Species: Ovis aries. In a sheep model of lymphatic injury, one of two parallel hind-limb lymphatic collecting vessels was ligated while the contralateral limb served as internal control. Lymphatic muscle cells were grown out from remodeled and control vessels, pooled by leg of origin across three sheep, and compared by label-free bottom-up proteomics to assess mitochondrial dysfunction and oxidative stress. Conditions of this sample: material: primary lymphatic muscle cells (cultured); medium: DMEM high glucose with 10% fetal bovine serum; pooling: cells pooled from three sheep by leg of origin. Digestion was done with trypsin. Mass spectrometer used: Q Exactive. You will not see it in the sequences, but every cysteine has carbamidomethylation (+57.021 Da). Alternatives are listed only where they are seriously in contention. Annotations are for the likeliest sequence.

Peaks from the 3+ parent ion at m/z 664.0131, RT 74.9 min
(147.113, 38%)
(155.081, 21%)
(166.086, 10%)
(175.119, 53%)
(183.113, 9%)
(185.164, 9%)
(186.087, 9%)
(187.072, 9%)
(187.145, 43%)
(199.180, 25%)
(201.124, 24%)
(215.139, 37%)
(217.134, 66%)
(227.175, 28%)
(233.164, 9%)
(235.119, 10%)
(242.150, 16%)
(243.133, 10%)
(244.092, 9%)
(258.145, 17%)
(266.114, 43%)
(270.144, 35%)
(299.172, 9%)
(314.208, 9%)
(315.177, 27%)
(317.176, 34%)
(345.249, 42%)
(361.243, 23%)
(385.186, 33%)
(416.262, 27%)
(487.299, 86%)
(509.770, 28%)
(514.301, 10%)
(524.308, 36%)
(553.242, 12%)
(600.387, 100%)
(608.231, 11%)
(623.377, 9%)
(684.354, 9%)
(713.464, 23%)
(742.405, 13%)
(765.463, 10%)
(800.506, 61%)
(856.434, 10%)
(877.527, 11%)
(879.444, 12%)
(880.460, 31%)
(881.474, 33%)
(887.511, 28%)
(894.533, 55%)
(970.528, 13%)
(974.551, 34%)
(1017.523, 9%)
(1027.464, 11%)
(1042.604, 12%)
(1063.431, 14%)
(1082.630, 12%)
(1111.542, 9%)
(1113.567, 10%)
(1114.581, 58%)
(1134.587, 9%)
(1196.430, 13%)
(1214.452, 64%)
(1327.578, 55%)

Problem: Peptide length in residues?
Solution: Residues: 19.

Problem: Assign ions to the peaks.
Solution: y1+ +R (175.119), y3+ +LQ (416.262), y4+ +A (487.299), y5+ +L (600.387), y6+ +L (713.464), y7+ +S (800.506), y9+ +SS (974.551), y10+ +C (1134.587), b2+ +GP (155.081), b7+ (684.354), b9+ +TA (856.434), int SLL (314.208)

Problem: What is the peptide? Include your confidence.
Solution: GPSITLDTACSSSLLALQR
Conf.: 0.99

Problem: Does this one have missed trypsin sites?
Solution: Zero.

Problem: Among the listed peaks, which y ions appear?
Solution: y1, y3, y4, y5, y6, y7, y9 and y10.